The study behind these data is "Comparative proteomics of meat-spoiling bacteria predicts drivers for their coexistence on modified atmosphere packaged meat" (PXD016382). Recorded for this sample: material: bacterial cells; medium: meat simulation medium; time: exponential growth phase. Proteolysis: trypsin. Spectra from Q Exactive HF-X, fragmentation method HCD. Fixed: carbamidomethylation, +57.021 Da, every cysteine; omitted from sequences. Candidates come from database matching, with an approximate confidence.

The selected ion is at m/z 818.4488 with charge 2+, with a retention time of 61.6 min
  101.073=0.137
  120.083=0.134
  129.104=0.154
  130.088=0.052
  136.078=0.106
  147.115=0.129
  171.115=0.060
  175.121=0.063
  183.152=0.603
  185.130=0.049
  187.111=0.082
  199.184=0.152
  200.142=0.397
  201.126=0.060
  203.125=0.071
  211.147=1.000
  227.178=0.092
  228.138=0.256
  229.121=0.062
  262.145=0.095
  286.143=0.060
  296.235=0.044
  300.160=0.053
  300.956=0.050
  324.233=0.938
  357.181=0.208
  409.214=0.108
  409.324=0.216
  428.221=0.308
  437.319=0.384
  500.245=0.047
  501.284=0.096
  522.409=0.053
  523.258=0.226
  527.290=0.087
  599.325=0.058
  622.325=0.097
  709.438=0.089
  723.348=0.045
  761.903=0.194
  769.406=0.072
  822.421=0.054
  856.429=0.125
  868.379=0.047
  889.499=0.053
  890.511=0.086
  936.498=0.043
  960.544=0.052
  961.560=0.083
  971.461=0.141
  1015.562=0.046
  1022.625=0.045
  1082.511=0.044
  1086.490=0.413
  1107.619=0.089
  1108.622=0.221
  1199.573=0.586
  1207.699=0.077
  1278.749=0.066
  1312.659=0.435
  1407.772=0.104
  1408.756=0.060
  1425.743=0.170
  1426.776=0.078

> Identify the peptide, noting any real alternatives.
LPIIIDDSFVNFDK
Estimated probability: 99%
Also possible: none found

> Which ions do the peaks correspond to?
120.08 imm. F, 129.10 y(1)-18, 130.09 y(1)-17, 147.12 y(1), 183.15 a(2), 199.18 internal-II-28, 201.13 internal-ID-28, 211.15 b(2), 227.18 internal-II, 229.12 internal-ID, 262.15 y(2), 296.24 a(3), 324.23 b(3), 409.21 y(3), 409.32 a(4), 437.32 b(4), 523.26 y(4), 622.33 y(5), 761.90 y(13)(2+), 856.43 y(7), 971.46 y(8), 1086.49 y(9), 1199.57 y(10), 1312.66 y(11), 1425.74 y(12)

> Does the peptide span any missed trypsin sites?
The peptide contains none.

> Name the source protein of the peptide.
YhaN AAA domain-containing protein (CNY62_03330, A0A1D2LVH4, Brochothrix thermosphacta), residues 851 to 864 (shared; other genes: 1).

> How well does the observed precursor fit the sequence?
The theoretical value, m/z 818.4351, yields a relative error of +16.8 ppm.

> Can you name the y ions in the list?
y1, y2, y3, y4, y5, y7, y8, y9, y10, y11, y12 and y13.